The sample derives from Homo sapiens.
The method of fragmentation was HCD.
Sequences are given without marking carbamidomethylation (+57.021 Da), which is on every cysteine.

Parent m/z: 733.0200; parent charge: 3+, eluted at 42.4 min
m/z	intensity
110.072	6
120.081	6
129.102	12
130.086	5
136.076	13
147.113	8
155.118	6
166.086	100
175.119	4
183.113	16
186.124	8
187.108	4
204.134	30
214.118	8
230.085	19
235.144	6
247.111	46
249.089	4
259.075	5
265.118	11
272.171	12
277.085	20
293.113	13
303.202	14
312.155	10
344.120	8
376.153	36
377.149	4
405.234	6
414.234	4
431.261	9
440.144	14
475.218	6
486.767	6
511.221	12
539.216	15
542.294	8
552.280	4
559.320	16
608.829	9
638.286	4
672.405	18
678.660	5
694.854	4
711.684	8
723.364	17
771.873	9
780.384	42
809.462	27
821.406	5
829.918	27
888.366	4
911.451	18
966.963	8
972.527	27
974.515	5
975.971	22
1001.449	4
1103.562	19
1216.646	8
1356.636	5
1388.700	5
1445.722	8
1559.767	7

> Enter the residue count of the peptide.
19 amino acid residues.

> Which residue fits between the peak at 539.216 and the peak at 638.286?
Delta = 99.070; match: valine (V) (residue mass 99.068).

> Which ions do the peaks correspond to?
110.072,imm(H)
129.102,y1-H2O
130.086,y1-NH3
136.076,imm(Y)
147.113,y1
183.113,b2-CH4SO
186.124,y2-H2O
187.108,y2-NH3
204.134,y2
214.118,internal VN
247.111,b2
249.089,internal M[Oxidation]E-CO
259.075,internal M[Oxidation]E-H2O
265.118,internal EY-CO
277.085,internal M[Oxidation]E
293.113,internal EY
303.202,y3
312.155,b3-CH4SO
344.120,internal NGGD
376.153,b3
405.234,y7²⁺
414.234,y4-NH3
431.261,y4
475.218,b4-CH4SO
486.767,y8²⁺
511.221,a4
539.216,b4
542.294,y5-NH3
559.320,y5
608.829,y10²⁺
638.286,b5
672.405,y6
694.854,y12²⁺
711.684,precursor-CH4SO³⁺
723.364,y13²⁺
771.873,y14-NH3²⁺
780.384,y14²⁺
809.462,y7
821.406,y15-NH3²⁺
829.918,y15²⁺
911.451,y16²⁺
966.963,y17-H2O²⁺
972.527,y8
975.971,y17²⁺
1103.562,y9
1216.646,y10
1388.700,y12
1445.722,y13
1559.767,y14

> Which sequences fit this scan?
#1 VM[Oxidation]EYVNGGDLMYHIQQVGK: confident, 99%

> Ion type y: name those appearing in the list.
y1, y2, y3, y4, y5, y6, y7, y8, y9, y10, y12, y13, y14, y15, y16 and y17.